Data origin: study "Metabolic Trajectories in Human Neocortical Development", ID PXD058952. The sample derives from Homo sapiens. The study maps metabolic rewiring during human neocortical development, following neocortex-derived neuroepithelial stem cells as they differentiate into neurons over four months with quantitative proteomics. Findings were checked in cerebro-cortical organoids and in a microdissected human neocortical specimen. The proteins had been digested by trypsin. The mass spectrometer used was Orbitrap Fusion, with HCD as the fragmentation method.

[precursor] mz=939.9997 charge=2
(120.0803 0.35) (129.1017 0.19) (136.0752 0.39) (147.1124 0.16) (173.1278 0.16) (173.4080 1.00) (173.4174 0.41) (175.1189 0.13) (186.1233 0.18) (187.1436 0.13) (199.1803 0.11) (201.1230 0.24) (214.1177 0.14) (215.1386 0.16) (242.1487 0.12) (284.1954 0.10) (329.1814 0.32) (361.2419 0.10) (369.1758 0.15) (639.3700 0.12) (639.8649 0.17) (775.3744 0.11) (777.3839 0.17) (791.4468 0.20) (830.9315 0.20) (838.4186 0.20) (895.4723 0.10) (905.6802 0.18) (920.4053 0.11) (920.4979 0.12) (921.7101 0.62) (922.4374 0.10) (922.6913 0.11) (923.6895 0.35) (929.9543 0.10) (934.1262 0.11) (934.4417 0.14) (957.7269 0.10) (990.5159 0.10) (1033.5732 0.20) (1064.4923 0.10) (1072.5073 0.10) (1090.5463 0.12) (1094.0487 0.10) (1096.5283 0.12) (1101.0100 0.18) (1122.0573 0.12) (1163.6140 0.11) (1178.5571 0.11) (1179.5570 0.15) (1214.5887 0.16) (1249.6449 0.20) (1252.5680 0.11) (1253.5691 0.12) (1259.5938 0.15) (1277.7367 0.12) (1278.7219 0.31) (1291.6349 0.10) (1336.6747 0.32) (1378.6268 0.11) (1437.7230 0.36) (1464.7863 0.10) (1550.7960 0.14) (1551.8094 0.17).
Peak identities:
ion	m/z
y1	147.11
y3	361.24
y7	791.45
y8	920.50
y9	1033.57
y11	1249.64
y12	1336.67
y13	1437.72
y14	1550.80
b2	201.12
b3	329.18
y1-H2O	129.10
y15-H2O++	830.93
b12-NH3	1259.59
a2	173.13
y14 M+1	1551.81
Top candidate: TVQLTSSELESTLETLK
Estimated probability: 0.99
Lower-ranked matches: -
Formula: C80H139N19O32
Intensity explained: 27%
Cleavages seen: 10 of 16
Organism: Homo sapiens
Measured neutral mass: 1877.985 Da